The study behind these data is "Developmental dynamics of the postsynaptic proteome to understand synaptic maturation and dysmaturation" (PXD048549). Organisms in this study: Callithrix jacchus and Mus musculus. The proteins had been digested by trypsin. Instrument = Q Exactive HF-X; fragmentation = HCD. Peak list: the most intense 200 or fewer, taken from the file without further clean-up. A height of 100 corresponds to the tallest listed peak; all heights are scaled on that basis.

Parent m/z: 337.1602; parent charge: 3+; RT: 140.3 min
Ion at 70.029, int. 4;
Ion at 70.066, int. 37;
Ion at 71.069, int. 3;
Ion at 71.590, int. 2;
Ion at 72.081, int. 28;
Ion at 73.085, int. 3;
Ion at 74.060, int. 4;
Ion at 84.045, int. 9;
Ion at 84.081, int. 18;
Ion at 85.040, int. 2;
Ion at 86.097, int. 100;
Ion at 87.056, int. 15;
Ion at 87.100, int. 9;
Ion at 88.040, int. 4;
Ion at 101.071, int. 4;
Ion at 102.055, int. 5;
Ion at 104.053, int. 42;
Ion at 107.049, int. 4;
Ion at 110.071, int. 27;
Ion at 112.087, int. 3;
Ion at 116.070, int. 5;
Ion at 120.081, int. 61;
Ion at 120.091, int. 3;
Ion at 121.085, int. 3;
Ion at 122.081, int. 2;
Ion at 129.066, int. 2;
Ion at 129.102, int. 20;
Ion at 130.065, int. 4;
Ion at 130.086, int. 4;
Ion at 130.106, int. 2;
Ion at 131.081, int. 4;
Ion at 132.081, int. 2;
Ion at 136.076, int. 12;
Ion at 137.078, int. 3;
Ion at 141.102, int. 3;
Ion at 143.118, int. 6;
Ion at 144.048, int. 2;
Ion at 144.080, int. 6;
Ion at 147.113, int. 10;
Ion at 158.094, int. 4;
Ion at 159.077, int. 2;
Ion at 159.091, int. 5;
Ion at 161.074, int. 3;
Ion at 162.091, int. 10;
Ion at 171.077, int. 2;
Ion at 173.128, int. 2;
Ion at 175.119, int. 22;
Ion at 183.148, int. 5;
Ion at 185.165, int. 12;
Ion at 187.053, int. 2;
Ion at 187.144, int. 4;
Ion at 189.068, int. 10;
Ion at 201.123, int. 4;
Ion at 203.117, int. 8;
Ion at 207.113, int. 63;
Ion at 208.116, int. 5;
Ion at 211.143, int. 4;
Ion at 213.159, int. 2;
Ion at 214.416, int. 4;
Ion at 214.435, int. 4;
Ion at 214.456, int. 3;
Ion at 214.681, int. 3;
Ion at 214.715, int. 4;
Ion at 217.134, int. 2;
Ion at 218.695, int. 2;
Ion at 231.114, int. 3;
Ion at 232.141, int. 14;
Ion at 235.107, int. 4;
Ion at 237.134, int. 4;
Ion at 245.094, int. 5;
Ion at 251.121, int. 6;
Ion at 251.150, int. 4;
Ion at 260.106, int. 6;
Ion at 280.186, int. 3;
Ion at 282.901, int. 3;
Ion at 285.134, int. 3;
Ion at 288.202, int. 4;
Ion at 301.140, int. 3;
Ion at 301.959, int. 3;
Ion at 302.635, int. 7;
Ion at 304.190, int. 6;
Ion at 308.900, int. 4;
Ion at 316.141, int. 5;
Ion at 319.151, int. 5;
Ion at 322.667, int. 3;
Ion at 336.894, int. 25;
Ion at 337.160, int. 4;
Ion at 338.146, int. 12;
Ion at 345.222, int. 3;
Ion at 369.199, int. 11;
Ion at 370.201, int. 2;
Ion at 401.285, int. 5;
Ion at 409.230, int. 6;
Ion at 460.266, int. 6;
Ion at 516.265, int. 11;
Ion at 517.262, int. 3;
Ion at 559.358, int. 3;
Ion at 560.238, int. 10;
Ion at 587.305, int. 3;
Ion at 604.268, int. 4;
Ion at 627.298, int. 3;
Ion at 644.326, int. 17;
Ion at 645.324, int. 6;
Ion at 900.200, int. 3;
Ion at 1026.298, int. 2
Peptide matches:
  SFMGAFHGR (98%)
Mods: none
Molecular formula: C45H64N14O11S
Share of listed intensity explained: 35%
Bond coverage: 7 of 8
Neutral mass: 1008.459 Da
Residues the ladder does not order: S1-F2
Peaks accounted for:
207.113  a2
120.081  immonium F
104.053  immonium M
110.071  immonium H
175.119  y1
644.326  y6
232.141  y2
516.265  y4
369.199  y3
260.106  int MGA
645.324  y6 iso1
208.116  a2 iso1
235.107  b2
158.094  y1-NH3
337.160  p³⁺
587.305  y5
322.667  y6²⁺
121.085  immonium F iso1
627.298  y6-NH3
112.087  immonium R-NH3
370.201  y3 iso1